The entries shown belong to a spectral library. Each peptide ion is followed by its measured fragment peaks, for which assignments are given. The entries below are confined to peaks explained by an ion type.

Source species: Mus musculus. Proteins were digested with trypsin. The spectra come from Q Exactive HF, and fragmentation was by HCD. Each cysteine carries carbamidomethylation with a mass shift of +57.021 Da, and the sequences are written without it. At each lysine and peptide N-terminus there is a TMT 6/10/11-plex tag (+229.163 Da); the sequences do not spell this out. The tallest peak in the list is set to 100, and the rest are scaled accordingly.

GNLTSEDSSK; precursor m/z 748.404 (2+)
230.1704[100] "whole tag"
259.1965[4] "a1"
287.1917[11] "b1"
373.2397[11] "a2"
376.2751[24] "y1"
401.2344[35] "b2"
463.3079[9] "y2"
486.3233[14] "a3"
514.3184[17] "b3"
550.3400[31] "y3"
597.3568[3] "b4-H2O"
615.3672[17] "b4"
665.3665[9] "y4"
702.3990[4] "b5"
794.4089[4] "y5"
881.4418[10] "y6"
946.4670[11] "b7"
982.4924[3] "y7"
Probability correct: 99%

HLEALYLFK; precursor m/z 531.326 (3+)
120.0811[32] "F immonium"
136.0758[100] "Y immonium"
230.1705[48] "whole tag"
305.1812[13] "b3++"
339.2342[3] "a1"
340.7003[13] "b4++"
367.2289[47] "b1"
376.2756[54] "y1"
480.3130[12] "b2"
523.3445[67] "y2"
581.3602[6] "a3"
609.3561[42] "b3"
636.4292[18] "y3"
652.3983[10] "a4"
680.3938[48] "b4"
765.4811[4] "a5"
793.4777[19] "b5"
Probability correct: 99%

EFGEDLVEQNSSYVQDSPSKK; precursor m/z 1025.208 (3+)
136.0758[10] "Y immonium"
230.1706[100] "whole tag"
331.2181[8] "a1"
359.2127[12] "b1"
376.2758[34] "y1"
502.8310[13] "y5++"
692.3450[14] "b4"
807.3731[91] "b5"
917.6194[12] "y4"
920.4569[58] "b6"
1004.6530[10] "y5"
1019.5289[43] "b7"
1148.5662[23] "b8"
1276.6158[8] "b9"
Probability correct: 99%

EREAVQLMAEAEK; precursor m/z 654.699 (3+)
173.0921[14] "internal EA-CO"
175.0900[12] "internal MA-CO"
201.0870[20] "internal EA"
203.0848[7] "internal MA"
228.1344[5] "internal VQ"
230.1703[89] "whole tag"
322.6821[11] "b3++"
332.1272[6] "internal MAE"
358.2003[9] "b4++"
359.2124[8] "b1"
376.2752[79] "y1"
407.7348[7] "b5++"
471.7639[100] "b6++"
487.3070[10] "y2-H2O"
505.3181[42] "y2"
528.3058[38] "b7++"
576.3554[70] "y3"
593.8261[26] "b8++"
627.3298[19] "b3-NH3"
629.3450[11] "b9++"
644.3564[7] "b3"
687.3865[12] "y4-H2O"
693.8661[6] "b10++"
698.3670[40] "b4-NH3"
705.3983[38] "y4"
715.3931[13] "b4"
776.4353[58] "y5"
786.4678[16] "a5"
797.4355[28] "b5-NH3"
814.4615[24] "b5"
907.4766[24] "y6"
914.5259[19] "a6"
925.4944[24] "b6-NH3"
942.5209[46] "b6"
1020.5587[6] "y7"
1027.6097[32] "a7"
1038.5789[9] "b7-NH3"
1055.6038[18] "b7"
1358.7277[9] "a10"
1386.7195[6] "b10"
Probability correct: 99%